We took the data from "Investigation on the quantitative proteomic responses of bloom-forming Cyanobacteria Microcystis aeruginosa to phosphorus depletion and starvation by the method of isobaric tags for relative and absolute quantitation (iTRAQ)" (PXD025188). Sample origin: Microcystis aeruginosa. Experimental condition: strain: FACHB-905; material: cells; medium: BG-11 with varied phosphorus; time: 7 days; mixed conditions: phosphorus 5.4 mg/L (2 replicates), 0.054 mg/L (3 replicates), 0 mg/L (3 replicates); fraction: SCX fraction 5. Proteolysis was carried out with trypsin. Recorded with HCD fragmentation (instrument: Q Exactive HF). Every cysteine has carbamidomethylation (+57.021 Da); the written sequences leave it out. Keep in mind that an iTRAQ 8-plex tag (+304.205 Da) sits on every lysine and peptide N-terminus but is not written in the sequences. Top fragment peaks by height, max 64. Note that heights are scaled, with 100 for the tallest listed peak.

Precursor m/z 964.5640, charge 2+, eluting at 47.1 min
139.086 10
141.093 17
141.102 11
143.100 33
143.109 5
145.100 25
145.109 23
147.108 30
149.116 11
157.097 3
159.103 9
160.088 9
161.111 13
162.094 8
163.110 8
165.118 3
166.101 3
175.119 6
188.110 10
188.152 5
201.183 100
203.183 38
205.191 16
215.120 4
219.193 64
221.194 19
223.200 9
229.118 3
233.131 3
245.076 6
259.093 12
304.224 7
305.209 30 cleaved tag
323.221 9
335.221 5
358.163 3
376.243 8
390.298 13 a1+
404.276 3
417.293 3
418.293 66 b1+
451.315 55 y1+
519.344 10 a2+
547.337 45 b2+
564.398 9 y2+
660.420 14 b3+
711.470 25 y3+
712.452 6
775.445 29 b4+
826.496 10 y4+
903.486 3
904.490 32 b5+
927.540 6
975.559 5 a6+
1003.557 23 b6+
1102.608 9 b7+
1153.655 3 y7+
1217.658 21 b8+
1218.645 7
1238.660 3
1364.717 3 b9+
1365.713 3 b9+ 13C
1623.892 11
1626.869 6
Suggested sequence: LELN[Deamidated]EVVDFLK (near certain)
Modified residues: deamidation on N4
Precursor mass error: +0.4 ppm
Measured neutral mass: 1927.113 Da
Order not shown by the fragments: none